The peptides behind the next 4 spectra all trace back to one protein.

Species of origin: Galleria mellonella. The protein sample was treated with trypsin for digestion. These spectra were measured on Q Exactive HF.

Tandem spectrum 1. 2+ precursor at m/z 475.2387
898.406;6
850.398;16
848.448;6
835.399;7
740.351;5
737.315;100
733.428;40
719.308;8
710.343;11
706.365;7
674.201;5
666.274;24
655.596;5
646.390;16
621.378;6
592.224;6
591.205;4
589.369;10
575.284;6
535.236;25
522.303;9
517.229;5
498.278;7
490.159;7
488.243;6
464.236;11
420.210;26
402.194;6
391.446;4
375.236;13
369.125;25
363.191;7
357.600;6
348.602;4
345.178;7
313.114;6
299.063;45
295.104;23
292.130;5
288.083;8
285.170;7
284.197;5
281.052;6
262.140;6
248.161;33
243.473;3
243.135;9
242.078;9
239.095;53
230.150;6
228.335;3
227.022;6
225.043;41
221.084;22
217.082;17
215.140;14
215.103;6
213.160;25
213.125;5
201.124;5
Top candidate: VIAMDGDTK
Assignment confidence: 99%
Annotation:
m/z 213.160: b2+
m/z 230.150: y2-H2O+
m/z 248.161: y2+
m/z 284.197: b3+
m/z 288.083: int(DGD)
m/z 345.178: y3-H2O+
m/z 363.191: y3+
m/z 420.210: y4+
m/z 517.229: y5-H2O+
m/z 535.236: y5+
m/z 666.274: y6+
m/z 719.308: y7-H2O+
m/z 737.315: y7+
m/z 850.398: y8+
Probably mixed in: TDSGLTVTR, 2+, precursor 475.25. Ions: b2+ 217.082, y3+ 375.236, y5+ 589.369, y6+ 646.390, y8+ 848.448

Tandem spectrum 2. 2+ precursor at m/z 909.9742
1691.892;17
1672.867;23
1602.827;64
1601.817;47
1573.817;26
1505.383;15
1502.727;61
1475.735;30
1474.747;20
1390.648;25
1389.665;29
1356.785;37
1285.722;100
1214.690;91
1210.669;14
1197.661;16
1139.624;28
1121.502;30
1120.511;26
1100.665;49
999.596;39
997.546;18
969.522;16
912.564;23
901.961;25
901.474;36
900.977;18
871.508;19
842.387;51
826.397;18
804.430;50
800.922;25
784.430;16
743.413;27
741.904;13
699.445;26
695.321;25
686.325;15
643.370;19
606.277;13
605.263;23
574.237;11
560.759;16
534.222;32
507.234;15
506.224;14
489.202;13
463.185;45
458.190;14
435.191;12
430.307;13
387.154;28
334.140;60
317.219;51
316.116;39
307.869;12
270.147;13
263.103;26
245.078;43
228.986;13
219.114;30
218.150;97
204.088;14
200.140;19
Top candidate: AFDEAANTSGRPTAIVAK
Assignment confidence: 99%
Annotation:
m/z 200.140: y2-H2O+
m/z 218.150: y2+
m/z 219.114: b2+
m/z 245.078: int(DE)
m/z 263.103: int(FD)
m/z 270.147: int(PTA)
m/z 316.116: int(DEA)
m/z 317.219: y3+
m/z 334.140: b3+
m/z 387.154: int(DEAA)
m/z 430.307: y4+
m/z 435.191: a4+
m/z 463.185: b4+
m/z 506.224: a5+
m/z 534.222: b5+
m/z 560.759: b11++
m/z 605.263: b6+
m/z 643.370: y13++
m/z 686.325: b14-H2O++
m/z 695.321: b14++
m/z 699.445: y7+
m/z 743.413: y15++
m/z 800.922: y16++
m/z 900.977: parent-H2O++
m/z 901.474: parent-NH3++
m/z 912.564: y9+
m/z 999.596: y10+
m/z 1100.665: y11+
m/z 1120.511: b11+
m/z 1197.661: y12-NH3+
m/z 1214.690: y12+
m/z 1285.722: y13+
m/z 1356.785: y14+
m/z 1389.665: b14+
m/z 1502.727: b15+
m/z 1601.817: b16+
m/z 1602.827: b16+ M+1
m/z 1672.867: b17+

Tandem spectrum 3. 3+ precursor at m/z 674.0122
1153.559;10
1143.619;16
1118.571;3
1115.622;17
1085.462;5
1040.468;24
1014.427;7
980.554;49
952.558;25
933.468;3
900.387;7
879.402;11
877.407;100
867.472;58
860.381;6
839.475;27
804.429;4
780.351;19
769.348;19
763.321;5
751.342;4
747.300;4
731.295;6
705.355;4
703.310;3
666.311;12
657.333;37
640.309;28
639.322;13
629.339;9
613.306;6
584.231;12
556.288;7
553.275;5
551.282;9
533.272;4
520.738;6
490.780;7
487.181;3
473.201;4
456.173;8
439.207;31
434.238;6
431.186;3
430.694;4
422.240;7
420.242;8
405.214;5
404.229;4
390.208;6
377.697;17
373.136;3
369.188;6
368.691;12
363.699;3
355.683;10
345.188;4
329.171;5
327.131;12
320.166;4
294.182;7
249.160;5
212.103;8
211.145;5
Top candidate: TSRPNTPILYPNDEQFK
Assignment confidence: 99%
Annotation:
m/z 211.145: int(PI)
m/z 212.103: int(PN)
m/z 294.182: y2+
m/z 320.166: b6-H2O++
m/z 327.131: int(PND)
m/z 329.171: b6++
m/z 345.188: b3+
m/z 368.691: b7-H2O++
m/z 369.188: b7-NH3++
m/z 373.136: int(DEQ)
m/z 377.697: b7++
m/z 404.229: y3-H2O+
m/z 405.214: y3-NH3+
m/z 422.240: y3+
m/z 430.694: y7-NH3++
m/z 434.238: b8++
m/z 439.207: y7++
m/z 456.173: int(PNDE)
m/z 487.181: int(NDEQ)
m/z 490.780: b9++
m/z 520.738: y8++
m/z 533.272: y4-H2O+
m/z 551.282: y4+
m/z 556.288: b5+
m/z 584.231: int(PNDEQ)
m/z 629.339: a6+
m/z 639.322: b6-H2O+
m/z 640.309: b6-NH3+
m/z 657.333: b6+
m/z 666.311: y5+
m/z 763.321: y6-NH3+
m/z 780.351: y6+
m/z 839.475: a8+
m/z 860.381: y7-NH3+
m/z 867.472: b8+
m/z 877.407: y7+
m/z 952.558: a9+
m/z 980.554: b9+
m/z 1040.468: y8+
m/z 1115.622: a10+
m/z 1143.619: b10+
m/z 1153.559: y9+
Probably mixed in: IGKEYNVEANMESYTNR, 3+, precursor 673.32. Ions: y3+ 390.208, y4+ 553.275, b6+ 705.355, y6+ 769.348, b7+ 804.429, y7+ 900.387, b8+ 933.468, y8+ 1014.427

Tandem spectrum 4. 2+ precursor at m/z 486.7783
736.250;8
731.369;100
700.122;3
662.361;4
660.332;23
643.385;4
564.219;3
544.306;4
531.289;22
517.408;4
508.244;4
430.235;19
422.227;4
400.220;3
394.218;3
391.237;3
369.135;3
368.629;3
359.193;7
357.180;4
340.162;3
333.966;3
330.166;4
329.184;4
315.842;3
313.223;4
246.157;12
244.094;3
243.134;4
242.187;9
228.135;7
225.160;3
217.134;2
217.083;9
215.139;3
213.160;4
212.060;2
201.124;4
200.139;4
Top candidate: LKAEGVEAR
Assignment confidence: 99%
Annotation:
m/z 200.139: int(KA)
m/z 225.160: b2-NH3+
m/z 242.187: b2+
m/z 246.157: y2+
m/z 313.223: b3+
m/z 329.184: int(KAE)
m/z 357.180: y7-H2O++
m/z 430.235: y8++
m/z 531.289: y5+
m/z 660.332: y6+
m/z 731.369: y7+

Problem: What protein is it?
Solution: transketolase (LOC113520342, A0A6J1X5I7).

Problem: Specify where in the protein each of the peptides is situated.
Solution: AFDEAANTSGRPTAIVAK (224-241), VIAMDGDTK (335-343), TSRPNTPILYPNDEQFK (472-488), LKAEGVEAR (522-530).

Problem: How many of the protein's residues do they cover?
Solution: Coverage = 53/622 residues = 9%.